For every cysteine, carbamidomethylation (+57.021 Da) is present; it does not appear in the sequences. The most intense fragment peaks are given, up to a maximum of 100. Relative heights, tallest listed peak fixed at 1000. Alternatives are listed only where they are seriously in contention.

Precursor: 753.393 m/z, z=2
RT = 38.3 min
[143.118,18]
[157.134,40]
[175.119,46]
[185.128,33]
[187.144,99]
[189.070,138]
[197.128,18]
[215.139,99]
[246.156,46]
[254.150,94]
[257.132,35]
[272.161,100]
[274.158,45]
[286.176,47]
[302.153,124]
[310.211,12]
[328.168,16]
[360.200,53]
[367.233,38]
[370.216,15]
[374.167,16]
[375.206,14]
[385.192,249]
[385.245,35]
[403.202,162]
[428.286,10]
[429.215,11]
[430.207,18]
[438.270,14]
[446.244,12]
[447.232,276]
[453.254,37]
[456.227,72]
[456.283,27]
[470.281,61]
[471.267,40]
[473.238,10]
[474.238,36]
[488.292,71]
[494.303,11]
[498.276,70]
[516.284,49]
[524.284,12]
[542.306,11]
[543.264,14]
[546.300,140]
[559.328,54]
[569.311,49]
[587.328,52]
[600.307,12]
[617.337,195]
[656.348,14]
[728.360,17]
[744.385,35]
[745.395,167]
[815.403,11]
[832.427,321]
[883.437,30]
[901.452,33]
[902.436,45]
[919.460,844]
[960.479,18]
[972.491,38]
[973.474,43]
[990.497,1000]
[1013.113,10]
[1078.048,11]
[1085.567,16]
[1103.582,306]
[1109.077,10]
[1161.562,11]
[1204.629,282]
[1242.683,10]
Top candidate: MGITLASSQAVSNAR (near certain, 99%)
Mods: none
Calculated monoisotopic mass: 1504.7668 Da
Explained intensity: 90%
Bonds covered: 13 of 14
Protein match: Glyoxalase domain-containing protein 4 (GLOD4, Q9HC38)
Protein positions: 102-116
Protein's organism: Homo sapiens
Observed mass: 1504.771 Da
Residues the ladder does not order: M1-G2
Peak identities: 175.119 -> y1 | 246.156 -> y2 | 360.200 -> y3 | 447.232 -> y4 | 546.300 -> y5 | 617.337 -> y6 | 745.395 -> y7 | 832.427 -> y8 | 919.460 -> y9 | 990.497 -> y10 | 1103.582 -> y11 | 1204.629 -> y12 | 189.070 -> b2 | 302.153 -> b3 | 403.202 -> b4 | 516.284 -> b5 | 587.328 -> b6 | 960.479 -> b10 | 430.207 -> y4-17 | 600.307 -> y6-17 | 815.403 -> y8-17 | 901.452 -> y9-18 | 902.436 -> y9-17 | 972.491 -> y10-18 | 973.474 -> y10-17 | 1085.567 -> y11-18 | 385.192 -> b4-18 | 498.276 -> b5-18 | 569.311 -> b6-18 | 656.348 -> b7-18 | 274.158 -> a3 | 375.206 -> a4 | 488.292 -> a5 | 559.328 -> a6 | 744.385 -> precursor-18^2+ | 157.134 -> internal LA-28 | 185.128 -> internal LA | 187.144 -> internal IT-28 | 197.128 -> internal IT-18 | 215.139 -> internal IT | 254.150 -> internal GIT-18 | 272.161 -> internal GIT | 286.176 -> internal TLA | 374.167 -> internal ASSQ | 385.245 -> internal GITL

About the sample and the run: Taxonomy: Homo sapiens. The technique used to fragment the peptides was HCD.